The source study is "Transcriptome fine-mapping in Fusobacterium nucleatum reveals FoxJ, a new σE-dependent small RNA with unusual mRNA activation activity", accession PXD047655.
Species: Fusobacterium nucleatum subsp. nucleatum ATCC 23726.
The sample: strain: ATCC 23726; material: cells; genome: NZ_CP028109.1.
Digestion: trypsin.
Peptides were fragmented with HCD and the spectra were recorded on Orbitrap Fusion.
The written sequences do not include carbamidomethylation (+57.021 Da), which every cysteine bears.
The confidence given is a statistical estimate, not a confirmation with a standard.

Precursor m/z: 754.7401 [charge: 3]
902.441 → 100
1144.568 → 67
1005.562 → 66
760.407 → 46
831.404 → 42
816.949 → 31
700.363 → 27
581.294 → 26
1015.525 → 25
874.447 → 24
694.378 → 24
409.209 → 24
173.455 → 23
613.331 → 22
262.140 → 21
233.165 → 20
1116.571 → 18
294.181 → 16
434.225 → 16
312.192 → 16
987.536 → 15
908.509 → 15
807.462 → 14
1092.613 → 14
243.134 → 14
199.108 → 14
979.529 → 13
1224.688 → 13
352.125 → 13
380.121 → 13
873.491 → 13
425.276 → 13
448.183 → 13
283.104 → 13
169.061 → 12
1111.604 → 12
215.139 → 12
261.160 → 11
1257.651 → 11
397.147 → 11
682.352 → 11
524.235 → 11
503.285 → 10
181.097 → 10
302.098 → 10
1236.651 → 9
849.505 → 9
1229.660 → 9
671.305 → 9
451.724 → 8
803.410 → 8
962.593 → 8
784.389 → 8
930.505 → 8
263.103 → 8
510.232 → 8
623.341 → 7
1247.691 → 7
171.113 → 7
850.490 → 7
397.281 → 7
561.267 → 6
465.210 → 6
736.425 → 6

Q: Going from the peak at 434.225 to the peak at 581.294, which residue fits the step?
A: Observed difference: 147.069. Matching residue: phenylalanine (F). Residue mass: 147.068.

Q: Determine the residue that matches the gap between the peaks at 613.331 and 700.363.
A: Subtraction gives 87.032, which matches the residue mass of serine (S) (87.032).

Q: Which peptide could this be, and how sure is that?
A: RLVEDSMAIELPTIIFSAEK (99%)

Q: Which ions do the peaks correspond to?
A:
  434.23 y4
  581.29 y5
  694.38 y6
  807.46 y7
  908.51 y8
  1005.56 y9
  503.29 y9++
  1247.69 y11
  613.33 b5
  700.36 b6
  831.40 b7
  902.44 b8
  451.72 b8++
  1015.53 b9
  1144.57 b10
  1257.65 b11
  874.45 y16-NH3++
  682.35 b6-H2O
  803.41 a7
  987.54 a9
  1116.57 a10
  1229.66 a11
  171.11 internal PT-CO
  181.10 internal PT-H2O
  199.11 internal PT
  215.14 internal TI
  233.17 internal IF-CO
  243.13 internal IE
  261.16 internal IF
  294.18 internal LPT-H2O
  312.19 internal LPT
  425.28 internal LPTI

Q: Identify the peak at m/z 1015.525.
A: The peak at m/z 1015.525 comes from b9, that is, the first 9 residues (RLVEDSMAI), charge 1+.

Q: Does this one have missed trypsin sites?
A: The number of missed sites is 1: after R1.